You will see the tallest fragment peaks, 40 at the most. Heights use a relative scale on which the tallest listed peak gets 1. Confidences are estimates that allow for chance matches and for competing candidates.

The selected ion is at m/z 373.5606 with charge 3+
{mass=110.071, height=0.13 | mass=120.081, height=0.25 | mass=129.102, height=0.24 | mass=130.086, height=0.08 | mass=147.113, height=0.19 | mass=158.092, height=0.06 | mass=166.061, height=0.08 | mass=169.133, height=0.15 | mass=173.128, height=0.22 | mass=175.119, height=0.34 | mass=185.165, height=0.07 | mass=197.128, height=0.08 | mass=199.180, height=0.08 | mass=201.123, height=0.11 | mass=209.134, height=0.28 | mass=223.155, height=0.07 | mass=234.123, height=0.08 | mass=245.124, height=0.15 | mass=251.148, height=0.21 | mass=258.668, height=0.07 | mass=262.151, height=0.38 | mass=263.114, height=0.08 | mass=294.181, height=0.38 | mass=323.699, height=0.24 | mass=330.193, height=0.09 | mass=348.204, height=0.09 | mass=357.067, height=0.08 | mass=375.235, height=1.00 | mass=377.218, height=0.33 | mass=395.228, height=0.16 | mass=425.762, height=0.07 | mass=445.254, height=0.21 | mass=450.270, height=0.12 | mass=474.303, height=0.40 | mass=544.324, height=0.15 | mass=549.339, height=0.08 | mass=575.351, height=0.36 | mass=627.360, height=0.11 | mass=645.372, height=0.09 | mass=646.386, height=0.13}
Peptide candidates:
  LHPPVTVISR (confident, 99%)
Elemental formula: C51H87N15O13
Precursor error: -0.7 ppm
Intensity explained: 67%
Observed mass: 1117.660 Da
Stretches of unproven order: L1-H2
Fragment assignments:
{mass=110.071, height=0.13 = immonium H | mass=120.081, height=0.25 = ? | mass=129.102, height=0.24 = ? | mass=130.086, height=0.08 = ? | mass=147.113, height=0.19 = ? | mass=158.092, height=0.06 = y1-17 | mass=166.061, height=0.08 = ? | mass=169.133, height=0.15 = internal PV-28 | mass=173.128, height=0.22 = internal VT-28 | mass=175.119, height=0.34 = y1 | mass=185.165, height=0.07 = ? | mass=197.128, height=0.08 = internal PV | mass=199.180, height=0.08 = ? | mass=201.123, height=0.11 = internal VT | mass=209.134, height=0.28 = ? | mass=223.155, height=0.07 = a2 | mass=234.123, height=0.08 = ? | mass=245.124, height=0.15 = y2-17 | mass=251.148, height=0.21 = b2 | mass=258.668, height=0.07 = ? | mass=262.151, height=0.38 = y2 | mass=263.114, height=0.08 = ? | mass=294.181, height=0.38 = internal PPV | mass=323.699, height=0.24 = ? | mass=330.193, height=0.09 = b3-18 | mass=348.204, height=0.09 = b3 | mass=357.067, height=0.08 = ? | mass=375.235, height=1.00 = y3 | mass=377.218, height=0.33 = ? | mass=395.228, height=0.16 = internal PPVT | mass=425.762, height=0.07 = y8-18(2+) | mass=445.254, height=0.21 = b4 | mass=450.270, height=0.12 = ? | mass=474.303, height=0.40 = y4 | mass=544.324, height=0.15 = b5 | mass=549.339, height=0.08 = ? | mass=575.351, height=0.36 = y5 | mass=627.360, height=0.11 = b6-18 | mass=645.372, height=0.09 = b6 | mass=646.386, height=0.13 = ?}

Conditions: Taxonomy: Mus musculus. The digestion used trypsin.